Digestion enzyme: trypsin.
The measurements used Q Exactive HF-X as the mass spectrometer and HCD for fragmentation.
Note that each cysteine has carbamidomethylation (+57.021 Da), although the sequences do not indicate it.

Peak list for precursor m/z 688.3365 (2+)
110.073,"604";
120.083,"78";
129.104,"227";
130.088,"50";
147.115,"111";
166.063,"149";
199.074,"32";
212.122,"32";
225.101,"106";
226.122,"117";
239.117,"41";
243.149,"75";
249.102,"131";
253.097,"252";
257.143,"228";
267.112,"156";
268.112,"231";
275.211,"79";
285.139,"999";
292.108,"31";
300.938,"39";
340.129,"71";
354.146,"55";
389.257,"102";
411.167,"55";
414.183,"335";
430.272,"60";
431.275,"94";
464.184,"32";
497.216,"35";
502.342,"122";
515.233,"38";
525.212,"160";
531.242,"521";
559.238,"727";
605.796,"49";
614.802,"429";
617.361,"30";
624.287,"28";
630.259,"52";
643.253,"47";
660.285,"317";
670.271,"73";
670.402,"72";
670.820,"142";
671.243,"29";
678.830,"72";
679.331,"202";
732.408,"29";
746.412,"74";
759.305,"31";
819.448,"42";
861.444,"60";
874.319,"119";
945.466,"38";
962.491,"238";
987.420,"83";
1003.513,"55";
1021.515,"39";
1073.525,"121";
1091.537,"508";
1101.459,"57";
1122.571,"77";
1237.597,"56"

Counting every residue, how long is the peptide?
11 residues.

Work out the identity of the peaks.
110.073	Imm-H
120.083	Imm-F
129.104	y1-H2O
130.088	y1-NH3
147.115	y1
239.117	HE-CO internal
243.149	NK internal
249.102	HE-H2O internal
257.143	a2
267.112	HE internal
275.211	y2
285.139	b2
389.257	y3
414.183	b3
497.216	b4-H2O
502.342	y4
515.233	b4
605.796	y10-H2O^2
614.802	y10^2
630.259	b5
679.331	parent-H2O^2
746.412	y6
759.305	b6
861.444	y7
945.466	y8-NH3
962.491	y8
987.420	b8
1073.525	y9-H2O
1091.537	y9
1101.459	b9

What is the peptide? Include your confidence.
{"FHETDEDINKK": "99%"}